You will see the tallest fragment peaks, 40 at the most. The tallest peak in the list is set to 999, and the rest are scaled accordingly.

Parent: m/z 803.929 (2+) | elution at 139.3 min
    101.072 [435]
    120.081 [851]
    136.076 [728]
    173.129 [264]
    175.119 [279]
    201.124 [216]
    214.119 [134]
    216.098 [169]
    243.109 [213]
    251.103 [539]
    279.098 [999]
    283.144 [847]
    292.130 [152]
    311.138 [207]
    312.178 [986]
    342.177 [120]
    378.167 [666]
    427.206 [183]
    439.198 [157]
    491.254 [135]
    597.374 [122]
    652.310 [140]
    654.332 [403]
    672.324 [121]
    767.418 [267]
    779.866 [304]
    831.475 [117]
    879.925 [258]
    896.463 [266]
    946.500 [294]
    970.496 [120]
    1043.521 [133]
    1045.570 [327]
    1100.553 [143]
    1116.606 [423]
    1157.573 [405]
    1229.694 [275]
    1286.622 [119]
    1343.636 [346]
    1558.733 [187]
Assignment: DYVLAVDAYHTVIK
Confidence in the match: confident
Competing matches: nothing close
Modifications: none
Calculated monoisotopic mass: 1605.8403 Da
Protein's organism: Gallus gallus
Order not fixed by the main ion series: D1-Y2, A8-Y9, H10-K14
Marked peaks:
136.076 → immonium Y
251.103 → a2
279.098 → b2
378.167 → b3
491.254 → b4
597.374 → y5
831.475 → y7
946.500 → y8
1045.570 → y9
1116.606 → y10
1229.694 → y11
Further peaks fit a co-eluting peptide: FYQNVSISQGEGGFEINLDHR/3 at m/z 804.05, with y1 175.119, b2 311.138, y2 312.178, y3 427.206, b3 439.198, b5 652.310, y5 654.332, y6 767.418, y7 896.463, y9 1100.553, y10 1157.573, y11 1286.622, y12 1343.636, y14 1558.733

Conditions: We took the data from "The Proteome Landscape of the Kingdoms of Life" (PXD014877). The sample: organism: Gallus gallus; fraction: high-pH fraction 7. The proteins were cleaved with trypsin. Precursors were fragmented using HCD; instrument: Q Exactive.